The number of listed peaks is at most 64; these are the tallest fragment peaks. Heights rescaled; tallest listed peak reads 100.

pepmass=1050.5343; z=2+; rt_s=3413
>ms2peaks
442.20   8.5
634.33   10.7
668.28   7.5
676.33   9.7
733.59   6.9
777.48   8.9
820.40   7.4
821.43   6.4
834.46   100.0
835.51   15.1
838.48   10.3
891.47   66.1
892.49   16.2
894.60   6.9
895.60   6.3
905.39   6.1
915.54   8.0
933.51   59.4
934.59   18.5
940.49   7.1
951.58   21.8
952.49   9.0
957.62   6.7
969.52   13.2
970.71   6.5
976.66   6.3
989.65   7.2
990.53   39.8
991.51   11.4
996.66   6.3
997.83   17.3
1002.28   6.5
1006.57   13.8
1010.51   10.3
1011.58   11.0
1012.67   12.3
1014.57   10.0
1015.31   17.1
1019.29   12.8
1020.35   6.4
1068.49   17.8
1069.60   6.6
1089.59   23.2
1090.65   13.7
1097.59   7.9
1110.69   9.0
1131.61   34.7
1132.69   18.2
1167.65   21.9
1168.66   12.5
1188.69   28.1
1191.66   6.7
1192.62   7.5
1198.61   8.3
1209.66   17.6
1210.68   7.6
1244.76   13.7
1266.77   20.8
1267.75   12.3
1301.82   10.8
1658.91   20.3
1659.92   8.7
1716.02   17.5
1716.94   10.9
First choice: [Carbamidomethyl]-AANQPESTIVVVGTVTDDAR
How sure: 35%
Other candidates: nothing close
Observed mass: 2099.054 Da
Ions assigned:
442.20 b4
668.28 b6
676.33 y6
777.48 y7
834.46 y8
835.51 y8 isotope
838.48 b8-H2O
915.54 y9-H2O
933.51 y9
934.59 y9 isotope
969.52 b9
970.71 b9 isotope
1014.57 y10-H2O
1068.49 b10
1069.60 b10 isotope
1131.61 y11
1132.69 y11 isotope
1167.65 b11
1168.66 b11 isotope
1244.76 y12
1266.77 b12
1267.75 b12 isotope
1658.91 y16
1659.92 y16 isotope

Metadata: Source organism: Drosophila melanogaster. Experimental condition: material: brain (adult neurons); genotype: elavGS-driven polyPR (90-100 repeats) with GSTAP tag; treatment: bait: polyPR; extract: tandem affinity purification (GSTAP). For digestion, trypsin was used. Acquired on LTQ Orbitrap Velos with CID. Fragment masses are of low resolution, good to about 0.5 m/z.